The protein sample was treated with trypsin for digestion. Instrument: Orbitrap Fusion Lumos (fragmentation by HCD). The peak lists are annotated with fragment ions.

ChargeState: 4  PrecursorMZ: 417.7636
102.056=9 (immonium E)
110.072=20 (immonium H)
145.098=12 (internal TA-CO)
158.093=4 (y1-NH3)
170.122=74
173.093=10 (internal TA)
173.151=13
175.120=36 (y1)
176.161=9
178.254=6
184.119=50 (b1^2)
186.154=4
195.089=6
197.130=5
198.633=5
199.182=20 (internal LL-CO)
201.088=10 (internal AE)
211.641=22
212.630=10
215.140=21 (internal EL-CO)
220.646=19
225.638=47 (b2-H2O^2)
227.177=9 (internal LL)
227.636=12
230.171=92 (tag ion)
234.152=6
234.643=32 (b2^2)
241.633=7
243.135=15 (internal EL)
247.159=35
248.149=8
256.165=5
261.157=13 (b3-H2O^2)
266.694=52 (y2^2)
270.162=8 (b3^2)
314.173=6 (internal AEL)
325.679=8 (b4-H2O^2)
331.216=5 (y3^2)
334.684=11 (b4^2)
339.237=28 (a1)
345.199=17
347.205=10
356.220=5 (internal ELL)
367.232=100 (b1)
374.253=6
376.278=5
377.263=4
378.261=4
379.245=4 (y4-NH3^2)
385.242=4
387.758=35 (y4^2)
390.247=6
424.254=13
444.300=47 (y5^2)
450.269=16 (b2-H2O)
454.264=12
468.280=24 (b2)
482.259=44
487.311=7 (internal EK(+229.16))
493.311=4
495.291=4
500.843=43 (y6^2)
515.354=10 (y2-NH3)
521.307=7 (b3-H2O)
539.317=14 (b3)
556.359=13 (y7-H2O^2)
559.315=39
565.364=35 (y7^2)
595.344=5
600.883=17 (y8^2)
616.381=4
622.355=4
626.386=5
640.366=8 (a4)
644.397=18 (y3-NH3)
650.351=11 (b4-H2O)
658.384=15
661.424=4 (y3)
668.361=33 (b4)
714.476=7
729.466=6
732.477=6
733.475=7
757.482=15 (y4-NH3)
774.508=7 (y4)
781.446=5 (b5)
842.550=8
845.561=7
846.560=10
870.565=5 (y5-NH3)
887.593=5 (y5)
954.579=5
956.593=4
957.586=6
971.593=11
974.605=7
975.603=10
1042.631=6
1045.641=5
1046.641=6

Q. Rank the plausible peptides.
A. (+229.16)-HTAELLLEK(+229.16)R
Match confidence: 99%

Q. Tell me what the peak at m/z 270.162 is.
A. Ion b3^2 is the peak at m/z 270.162: the first 3 residues (HTA), charge 2+.

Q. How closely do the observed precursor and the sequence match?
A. The calculated m/z equals 417.7607; accordingly, the error equals +7.0 ppm.